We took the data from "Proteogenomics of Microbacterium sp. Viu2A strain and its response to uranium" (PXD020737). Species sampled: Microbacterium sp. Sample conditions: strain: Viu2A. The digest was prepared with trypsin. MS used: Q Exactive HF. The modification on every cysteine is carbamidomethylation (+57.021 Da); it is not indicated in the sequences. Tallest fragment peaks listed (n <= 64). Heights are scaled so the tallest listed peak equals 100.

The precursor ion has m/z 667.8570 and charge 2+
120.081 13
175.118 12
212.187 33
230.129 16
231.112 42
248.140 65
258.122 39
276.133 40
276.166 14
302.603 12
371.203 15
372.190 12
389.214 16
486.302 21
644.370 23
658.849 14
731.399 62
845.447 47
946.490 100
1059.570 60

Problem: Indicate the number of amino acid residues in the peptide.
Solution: Peptide length = 12 residues.

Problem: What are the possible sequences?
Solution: QFITNSGTPITR
Chance of being right: 99%
Other contenders: nothing close

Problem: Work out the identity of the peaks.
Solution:
- imm(F), 120.081
- y1, 175.118
- a2, 248.140
- b2-18, 258.122
- b2, 276.133
- y2, 276.166
- b3-18, 371.203
- b3-17, 372.190
- b3, 389.214
- y4, 486.302
- y6, 644.370
- precursor-18^2, 658.849
- y7, 731.399
- y8, 845.447
- y9, 946.490
- y10, 1059.570

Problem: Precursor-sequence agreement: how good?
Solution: The calculated value is m/z 667.8568, and the resulting error is +0.3 ppm.